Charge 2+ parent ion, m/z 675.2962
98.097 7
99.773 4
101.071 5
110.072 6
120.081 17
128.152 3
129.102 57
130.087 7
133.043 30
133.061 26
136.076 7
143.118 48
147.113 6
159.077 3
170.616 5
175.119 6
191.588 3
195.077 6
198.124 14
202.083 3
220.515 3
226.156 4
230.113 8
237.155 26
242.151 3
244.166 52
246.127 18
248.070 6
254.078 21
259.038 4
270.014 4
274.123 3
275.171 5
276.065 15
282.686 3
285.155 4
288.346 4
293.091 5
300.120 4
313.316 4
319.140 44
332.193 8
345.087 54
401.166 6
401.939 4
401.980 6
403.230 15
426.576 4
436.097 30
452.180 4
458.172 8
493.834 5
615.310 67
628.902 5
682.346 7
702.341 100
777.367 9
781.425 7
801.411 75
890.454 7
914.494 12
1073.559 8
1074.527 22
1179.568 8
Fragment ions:
147.113  y1 +K
275.171  y3 +GA
332.193  y4 +G
403.230  y5 +A
615.310  y7 +PD
702.341  y8 +S
801.411  y9 +V
914.494  y10 +I
1074.527  y11 +C[Carbamidomethyl]
276.065  b2 +DC[Carbamidomethyl]
436.097  b3 +C[Carbamidomethyl]
129.102  y1-H2O
130.087  y1-NH3
248.070  a2
300.120  internal SPD
133.043  Imm-C(cam)
Best match: DC[Carbamidomethyl]C[Carbamidomethyl]IVSPDAGGAK
Certainty: near certain, 99%
Close rivals: none
Precursor mass error: +2.0 ppm | Share of listed intensity explained: 47% | Bond coverage: 9 of 12 | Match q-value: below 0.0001 | From protein: ribose-phosphate diphosphokinase (G4VE33) | Residues: 164-176 | Observed mass: 1348.578 Da | Order taken from the database: D1-C2, P7-D8, G11-A12

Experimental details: Sample origin: Schistosoma mansoni. The sample: material: esophageal fragment; time: adult, 45 days after mouse infection. Proteolytic enzyme: trypsin.